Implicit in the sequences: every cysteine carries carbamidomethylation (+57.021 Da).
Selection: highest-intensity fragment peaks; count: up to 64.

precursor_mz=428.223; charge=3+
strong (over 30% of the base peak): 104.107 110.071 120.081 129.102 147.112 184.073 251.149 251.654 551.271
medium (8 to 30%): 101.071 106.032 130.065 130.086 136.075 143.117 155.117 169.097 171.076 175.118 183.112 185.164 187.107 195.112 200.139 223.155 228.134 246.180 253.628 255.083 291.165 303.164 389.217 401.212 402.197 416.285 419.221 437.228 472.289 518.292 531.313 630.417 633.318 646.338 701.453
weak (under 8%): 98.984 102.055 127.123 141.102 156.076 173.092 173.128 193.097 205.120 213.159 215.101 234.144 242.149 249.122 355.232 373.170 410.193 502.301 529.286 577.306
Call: HLWNVDVQGSK
Probability correct: 99%
Mods: none | Formula: C57H87N17O17 | Theoretical neutral mass: 1281.6466 Da | Intensity explained: 37% | Bond coverage: 9 of 10 | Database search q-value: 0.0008 | Neutral mass: 1281.647 Da | Order not shown by the fragments: H1-L2
Peaks accounted for: y1-H2O at 129.102 | y1 at 147.112 | imm(H) at 110.071 | b2 at 251.149 | b4 at 551.271 | y6 at 633.318 | y3 at 291.165 | y1-NH3 at 130.086 | y4-NH3 at 402.197 | a2 at 223.155 | y4 at 419.221 | y5 at 518.292 | imm(Q) at 101.071 | b3 at 437.228 | y4-H2O at 401.212 | y2 at 234.144

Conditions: Sample conditions: material: liver. The protease here was trypsin. Fragmented using HCD.